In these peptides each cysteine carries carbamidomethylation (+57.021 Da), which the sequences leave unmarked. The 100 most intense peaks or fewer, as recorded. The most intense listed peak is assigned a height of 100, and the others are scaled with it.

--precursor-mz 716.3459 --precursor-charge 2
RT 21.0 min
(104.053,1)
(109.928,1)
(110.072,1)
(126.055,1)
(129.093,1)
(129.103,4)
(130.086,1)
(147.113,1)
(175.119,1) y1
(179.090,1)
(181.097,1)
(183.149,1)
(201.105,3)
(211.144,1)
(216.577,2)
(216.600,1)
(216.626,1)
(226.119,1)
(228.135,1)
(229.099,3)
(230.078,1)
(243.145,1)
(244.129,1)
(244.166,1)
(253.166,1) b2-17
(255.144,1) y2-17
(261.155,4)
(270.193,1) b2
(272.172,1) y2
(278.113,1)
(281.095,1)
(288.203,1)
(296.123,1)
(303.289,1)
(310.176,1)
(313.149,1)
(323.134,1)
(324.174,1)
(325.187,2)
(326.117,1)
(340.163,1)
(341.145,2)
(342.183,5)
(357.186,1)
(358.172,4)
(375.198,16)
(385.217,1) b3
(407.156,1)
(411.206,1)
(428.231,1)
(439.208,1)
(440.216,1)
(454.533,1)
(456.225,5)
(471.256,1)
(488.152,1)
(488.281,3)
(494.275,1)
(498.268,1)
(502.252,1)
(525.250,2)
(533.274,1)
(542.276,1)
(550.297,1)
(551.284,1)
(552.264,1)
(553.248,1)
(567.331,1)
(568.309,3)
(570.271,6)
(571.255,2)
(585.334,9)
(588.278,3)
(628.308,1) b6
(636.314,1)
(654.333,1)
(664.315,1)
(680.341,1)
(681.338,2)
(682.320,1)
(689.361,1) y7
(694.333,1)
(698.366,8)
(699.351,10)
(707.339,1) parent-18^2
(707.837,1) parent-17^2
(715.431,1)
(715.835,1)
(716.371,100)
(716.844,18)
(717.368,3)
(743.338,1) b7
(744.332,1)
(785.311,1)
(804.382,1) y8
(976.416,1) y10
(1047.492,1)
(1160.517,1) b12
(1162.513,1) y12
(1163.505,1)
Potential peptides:
1) IRDAGN[Deamidated]DSASTAPR [65%]

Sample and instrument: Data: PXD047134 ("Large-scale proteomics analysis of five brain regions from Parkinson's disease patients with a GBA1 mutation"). The origin of the sample is Homo sapiens. The sample: material: brain tissue; clinical group: idiopathic Parkinson's disease. Proteins were cut into peptides with trypsin. Which instrument and fragmentation? Q Exactive HF and HCD.